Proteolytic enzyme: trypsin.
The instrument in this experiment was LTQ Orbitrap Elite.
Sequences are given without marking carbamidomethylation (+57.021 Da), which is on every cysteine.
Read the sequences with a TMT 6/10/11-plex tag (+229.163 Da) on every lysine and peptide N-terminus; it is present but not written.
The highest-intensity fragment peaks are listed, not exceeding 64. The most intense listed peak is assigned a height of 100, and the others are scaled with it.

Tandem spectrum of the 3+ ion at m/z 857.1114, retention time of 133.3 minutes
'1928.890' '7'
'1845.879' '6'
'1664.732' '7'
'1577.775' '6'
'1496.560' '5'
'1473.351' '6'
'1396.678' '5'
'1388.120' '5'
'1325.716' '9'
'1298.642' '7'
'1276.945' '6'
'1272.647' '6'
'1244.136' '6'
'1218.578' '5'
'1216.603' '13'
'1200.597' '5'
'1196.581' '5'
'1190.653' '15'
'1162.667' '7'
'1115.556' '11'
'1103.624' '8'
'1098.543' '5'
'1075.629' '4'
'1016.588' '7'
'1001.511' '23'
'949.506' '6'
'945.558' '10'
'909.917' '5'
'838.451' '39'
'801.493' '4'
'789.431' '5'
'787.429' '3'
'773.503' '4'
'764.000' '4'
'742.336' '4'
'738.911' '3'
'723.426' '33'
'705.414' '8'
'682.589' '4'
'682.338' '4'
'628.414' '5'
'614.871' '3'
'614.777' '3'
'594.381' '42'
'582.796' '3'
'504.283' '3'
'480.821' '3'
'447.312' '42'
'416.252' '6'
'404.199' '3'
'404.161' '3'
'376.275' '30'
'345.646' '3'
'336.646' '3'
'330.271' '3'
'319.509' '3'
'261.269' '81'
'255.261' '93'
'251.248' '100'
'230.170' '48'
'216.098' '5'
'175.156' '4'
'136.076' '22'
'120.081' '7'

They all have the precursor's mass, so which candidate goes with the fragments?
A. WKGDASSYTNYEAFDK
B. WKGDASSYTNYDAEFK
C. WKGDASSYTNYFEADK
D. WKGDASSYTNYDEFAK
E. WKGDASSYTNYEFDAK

It is D, WKGDASSYTNYDEFAK.

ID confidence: high
Annotated peaks: imm F = 120.081; imm Y = 136.076; tag ion = 230.170; y1 = 376.275; b1 = 416.252; y2 = 447.312; y3 = 594.381; y4-H2O = 705.414; y4 = 723.426; b2 = 773.503; y5 = 838.451; b4 = 945.558; y6 = 1001.511; b5 = 1016.588; a6 = 1075.629; y7-NH3 = 1098.543; b6 = 1103.624; y7 = 1115.556; a7 = 1162.667; b7 = 1190.653; y8 = 1216.603